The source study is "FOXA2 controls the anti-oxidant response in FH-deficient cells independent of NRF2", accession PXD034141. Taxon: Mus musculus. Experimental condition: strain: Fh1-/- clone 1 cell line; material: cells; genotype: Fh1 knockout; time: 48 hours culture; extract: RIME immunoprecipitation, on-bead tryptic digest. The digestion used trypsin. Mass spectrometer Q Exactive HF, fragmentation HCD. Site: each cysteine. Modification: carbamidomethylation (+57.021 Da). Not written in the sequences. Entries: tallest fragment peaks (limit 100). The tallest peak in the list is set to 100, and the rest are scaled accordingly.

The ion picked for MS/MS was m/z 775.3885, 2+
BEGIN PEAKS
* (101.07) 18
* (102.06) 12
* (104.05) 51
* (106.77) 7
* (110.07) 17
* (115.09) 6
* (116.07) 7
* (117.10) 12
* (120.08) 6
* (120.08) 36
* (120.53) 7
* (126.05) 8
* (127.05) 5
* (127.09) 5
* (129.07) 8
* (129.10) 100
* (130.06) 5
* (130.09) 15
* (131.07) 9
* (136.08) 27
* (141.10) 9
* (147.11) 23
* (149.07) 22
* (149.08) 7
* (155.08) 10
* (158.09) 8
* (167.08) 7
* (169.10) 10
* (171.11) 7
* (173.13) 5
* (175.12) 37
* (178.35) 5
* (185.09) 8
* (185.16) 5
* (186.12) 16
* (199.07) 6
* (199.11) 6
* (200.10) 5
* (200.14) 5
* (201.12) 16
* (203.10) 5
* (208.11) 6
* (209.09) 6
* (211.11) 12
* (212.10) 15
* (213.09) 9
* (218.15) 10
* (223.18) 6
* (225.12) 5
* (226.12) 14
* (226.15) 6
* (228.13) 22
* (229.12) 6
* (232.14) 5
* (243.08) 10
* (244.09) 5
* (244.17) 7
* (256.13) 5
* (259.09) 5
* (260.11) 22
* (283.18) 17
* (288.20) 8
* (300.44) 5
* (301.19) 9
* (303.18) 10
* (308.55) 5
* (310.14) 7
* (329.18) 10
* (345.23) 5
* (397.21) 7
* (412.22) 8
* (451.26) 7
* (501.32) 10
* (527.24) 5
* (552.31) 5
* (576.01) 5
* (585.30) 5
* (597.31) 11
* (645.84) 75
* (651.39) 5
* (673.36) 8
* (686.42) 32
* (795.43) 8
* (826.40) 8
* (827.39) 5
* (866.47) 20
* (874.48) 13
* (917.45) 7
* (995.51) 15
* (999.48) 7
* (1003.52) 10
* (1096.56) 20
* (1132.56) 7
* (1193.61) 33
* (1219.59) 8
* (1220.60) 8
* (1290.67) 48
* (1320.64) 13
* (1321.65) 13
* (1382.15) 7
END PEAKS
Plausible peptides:
- MQPPTESQVTYLR, high, 99%
Elemental formula: C67H108N18O22S
Monoisotopic mass: 1548.7606 Da
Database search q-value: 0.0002
Peaks accounted for:
mz,ion
645.84,y11²⁺
104.05,immonium M
1290.67,y11
175.12,y1
1193.61,y10
136.08,immonium Y
260.11,b2
1096.56,y9
866.47,y7
101.07,immonium Q
995.51,y8
102.06,immonium E
597.31,y10²⁺
329.18,internal QVT
243.08,b2-NH3
158.09,y1-NH3
288.20,y2
451.26,y3
552.31,y4
651.39,y5